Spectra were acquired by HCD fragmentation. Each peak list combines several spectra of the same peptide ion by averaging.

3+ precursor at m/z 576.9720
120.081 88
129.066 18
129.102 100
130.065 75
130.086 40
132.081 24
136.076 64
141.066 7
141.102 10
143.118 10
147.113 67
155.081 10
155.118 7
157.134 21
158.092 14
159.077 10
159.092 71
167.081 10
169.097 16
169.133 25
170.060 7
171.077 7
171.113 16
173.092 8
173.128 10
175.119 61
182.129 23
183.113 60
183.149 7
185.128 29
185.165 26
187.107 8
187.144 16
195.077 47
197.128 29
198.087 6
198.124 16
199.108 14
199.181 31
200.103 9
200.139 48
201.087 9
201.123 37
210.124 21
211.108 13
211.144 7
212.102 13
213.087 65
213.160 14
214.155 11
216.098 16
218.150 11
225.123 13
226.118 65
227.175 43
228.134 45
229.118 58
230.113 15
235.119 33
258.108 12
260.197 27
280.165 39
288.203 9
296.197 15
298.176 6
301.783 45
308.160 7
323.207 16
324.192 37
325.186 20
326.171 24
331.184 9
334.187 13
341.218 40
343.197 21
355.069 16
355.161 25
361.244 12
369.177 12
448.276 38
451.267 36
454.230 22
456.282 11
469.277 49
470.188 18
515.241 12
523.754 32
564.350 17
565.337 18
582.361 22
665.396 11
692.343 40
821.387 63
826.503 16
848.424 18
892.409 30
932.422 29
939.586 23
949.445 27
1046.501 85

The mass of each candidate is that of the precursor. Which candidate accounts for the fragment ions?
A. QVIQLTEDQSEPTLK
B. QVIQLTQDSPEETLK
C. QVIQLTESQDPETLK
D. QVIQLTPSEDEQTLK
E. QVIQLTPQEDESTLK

E: QVIQLTPQEDESTLK.

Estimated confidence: firm, 99%
Explained peaks: 147.11 is y1 +K; 260.20 is y2 +L; 361.24 is y3 +T; 448.28 is y4 +S; 692.34 is y6 +DE; 821.39 is y7 +E; 949.45 is y8 +Q; 1046.50 is y9 +P; 523.75 is y9++; 228.13 is b2 +QV; 341.22 is b3 +I; 469.28 is b4 +Q; 582.36 is b5 +L; 129.10 is y1-H2O; 130.09 is y1-NH3; 932.42 is y8-NH3; 515.24 is y9-NH3++; 210.12 is b2-H2O; 211.11 is b2-NH3; 323.21 is b3-H2O; 324.19 is b3-NH3; 451.27 is b4-H2O; 564.35 is b5-H2O; 565.34 is b5-NH3; 665.40 is b6-H2O; 200.14 is a2; 325.19 is QLT-H2O internal; 343.20 is QLT internal; 355.16 is PQE internal; 456.28 is IQLT internal; 470.19 is PQED internal